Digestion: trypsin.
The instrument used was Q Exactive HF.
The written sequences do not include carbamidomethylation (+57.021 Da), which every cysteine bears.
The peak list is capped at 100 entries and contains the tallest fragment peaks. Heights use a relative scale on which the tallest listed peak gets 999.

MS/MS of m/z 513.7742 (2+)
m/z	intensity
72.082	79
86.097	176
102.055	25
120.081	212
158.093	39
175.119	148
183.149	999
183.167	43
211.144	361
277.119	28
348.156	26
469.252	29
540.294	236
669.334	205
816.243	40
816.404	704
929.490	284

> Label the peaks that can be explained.
175.119  y1 +R
469.252  y3 +FF
540.294  y4 +A
669.334  y5 +E
816.404  y6 +F
929.490  y7 +L
211.144  b2 +PL
158.093  y1-NH3
183.149  a2
277.119  int FE
348.156  int FEA
86.097  imm. L/I
102.055  imm. E
120.081  imm. F

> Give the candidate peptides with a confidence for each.
PLFEAFFR 99%

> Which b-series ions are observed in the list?
b2.